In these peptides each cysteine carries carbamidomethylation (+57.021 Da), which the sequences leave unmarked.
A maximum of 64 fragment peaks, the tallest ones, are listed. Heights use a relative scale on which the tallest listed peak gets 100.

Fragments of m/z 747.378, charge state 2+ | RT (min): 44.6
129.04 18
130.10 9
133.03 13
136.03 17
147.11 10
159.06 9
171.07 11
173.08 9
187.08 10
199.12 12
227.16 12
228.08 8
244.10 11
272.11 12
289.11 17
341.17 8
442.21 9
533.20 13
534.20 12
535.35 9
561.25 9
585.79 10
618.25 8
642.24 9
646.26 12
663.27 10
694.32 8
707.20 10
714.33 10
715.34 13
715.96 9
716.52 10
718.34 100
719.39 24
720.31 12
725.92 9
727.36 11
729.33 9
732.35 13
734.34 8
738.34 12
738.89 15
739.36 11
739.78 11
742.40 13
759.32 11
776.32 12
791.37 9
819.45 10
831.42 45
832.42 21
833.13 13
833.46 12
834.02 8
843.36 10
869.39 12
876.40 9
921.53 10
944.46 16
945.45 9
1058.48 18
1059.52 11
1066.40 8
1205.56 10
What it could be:
1) GACFNIIPSSTGAAK	almost certain, 99%
Modified residues: only the fixed ones | Elemental formula: C64H104N18O21S | Calculated monoisotopic mass: 1492.7344 Da | Share of listed intensity explained: 46% | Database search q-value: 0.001 | Observed mass: 1492.741 Da | Order not shown by the fragments: G1-A2, P8-S9, S10-A14
Peak labels: b2+ (129.04); y1+ (147.11); y3-NH3+ (272.11); y3+ or b3+ (289.11); b5-NH3+ (533.20); y6+ (534.20); b6-NH3+ (646.26); b6+ (663.27); y8+ (718.34); y8+ isotope (719.39); prec-H2O++ (738.34); b7-NH3+ (759.32); b7+ (776.32); y9+ (831.42); y9+ isotope (832.42); y10+ (944.46); y10+ isotope (945.45); y11+ (1058.48); y11+ isotope (1059.52); y12+ (1205.56)

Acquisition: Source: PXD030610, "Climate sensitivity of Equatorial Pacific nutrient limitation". Sample details: organism: marine plankton community; material: filtered near-surface seawater particles. Peptides were generated by digestion with trypsin. Setup: Orbitrap Fusion, HCD. Fragment m/z values are accurate only to about 0.5.